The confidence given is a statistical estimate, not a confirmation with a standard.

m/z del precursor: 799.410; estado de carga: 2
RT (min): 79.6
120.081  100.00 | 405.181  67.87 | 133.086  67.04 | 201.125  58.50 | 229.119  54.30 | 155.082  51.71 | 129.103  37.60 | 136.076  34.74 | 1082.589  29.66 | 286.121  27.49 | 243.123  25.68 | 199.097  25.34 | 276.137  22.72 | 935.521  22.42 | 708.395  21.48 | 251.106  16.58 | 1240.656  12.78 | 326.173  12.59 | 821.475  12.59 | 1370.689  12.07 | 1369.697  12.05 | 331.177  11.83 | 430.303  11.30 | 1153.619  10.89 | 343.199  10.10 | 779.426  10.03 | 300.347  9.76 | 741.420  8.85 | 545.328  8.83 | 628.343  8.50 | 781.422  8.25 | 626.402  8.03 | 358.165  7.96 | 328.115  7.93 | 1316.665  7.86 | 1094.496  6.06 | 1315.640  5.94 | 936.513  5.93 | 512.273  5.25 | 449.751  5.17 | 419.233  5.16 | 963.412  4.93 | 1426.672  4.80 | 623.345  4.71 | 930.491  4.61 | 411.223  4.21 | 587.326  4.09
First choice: VEESAFNLYDAIVK
Certainty: 0.99
Also possible: n/a
PTMs: none
Formula: C73H112N16O24
Theoretical neutral mass: 1596.8035 Da
Bond coverage: 9 of 13
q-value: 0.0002
Taxon: Plasmodium falciparum
Observed mass: 1596.805 Da
Order not shown by the fragments: V1-E2, A11-K14
Fragment matches: Imm-F at 120.08, y1-H2O at 129.10, Imm-Y at 136.08, a2 at 201.13, b2 at 229.12, b3 at 358.17, y4 at 430.30, y5 at 545.33, y6 at 708.40, y7 at 821.48, y8 at 935.52, y9 at 1082.59, y10 at 1153.62, y11 at 1240.66, y12 at 1369.70, y12 iso1 at 1370.69

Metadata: The biological source of the sample is Plasmodium falciparum 3D7. The sample: strain: 3D7. Proteins were cut into peptides with trypsin. The spectra come from Q Exactive HF-X, and fragmentation was by HCD.